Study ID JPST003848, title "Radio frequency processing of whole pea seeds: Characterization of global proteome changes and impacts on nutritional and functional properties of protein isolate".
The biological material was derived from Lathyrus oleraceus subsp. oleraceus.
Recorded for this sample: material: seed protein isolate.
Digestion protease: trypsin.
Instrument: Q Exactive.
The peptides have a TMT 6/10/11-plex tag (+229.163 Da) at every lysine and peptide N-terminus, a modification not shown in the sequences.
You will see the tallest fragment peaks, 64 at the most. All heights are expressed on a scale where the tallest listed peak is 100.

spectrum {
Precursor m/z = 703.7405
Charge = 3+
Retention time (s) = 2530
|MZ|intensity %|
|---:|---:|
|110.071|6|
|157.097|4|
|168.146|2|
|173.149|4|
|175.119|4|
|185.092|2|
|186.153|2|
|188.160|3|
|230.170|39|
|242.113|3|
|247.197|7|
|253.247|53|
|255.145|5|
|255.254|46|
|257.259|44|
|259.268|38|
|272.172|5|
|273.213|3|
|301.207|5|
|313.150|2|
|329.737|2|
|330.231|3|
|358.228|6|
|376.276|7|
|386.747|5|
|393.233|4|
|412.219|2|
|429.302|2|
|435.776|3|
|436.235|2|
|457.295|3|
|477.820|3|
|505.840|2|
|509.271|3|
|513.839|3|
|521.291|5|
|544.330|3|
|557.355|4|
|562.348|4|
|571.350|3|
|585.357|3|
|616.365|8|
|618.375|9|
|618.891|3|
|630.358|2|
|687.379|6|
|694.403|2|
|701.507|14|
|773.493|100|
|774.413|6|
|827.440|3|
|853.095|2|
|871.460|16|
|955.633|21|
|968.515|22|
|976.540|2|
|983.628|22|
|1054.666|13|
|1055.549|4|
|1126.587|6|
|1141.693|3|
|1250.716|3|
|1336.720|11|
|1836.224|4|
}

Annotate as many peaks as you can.
y1 175.119, intact tag 230.170, int PSG 242.113, y2-NH3 255.145, y2 272.172, a1 273.213, b1 301.207, int PSGA 313.150, b2^2+ 329.737, int PSGAV 412.219, b4^2+ 435.776, y9^2+ 436.235, int PPSGAV 509.271, b7-H2O^2+ 562.348, b7^2+ 571.350, y6 630.358, y7 687.379, b3 773.493, y8 774.413, y9 871.460, a5 955.633, y10 968.515, b5 983.628, b6 1054.666, y11 1055.549, y12 1126.587, b7 1141.693, y14 1336.720

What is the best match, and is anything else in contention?
AKDPLASPPSGAVSTPR
Estimated probability: 99%
Other possibilities: none in contention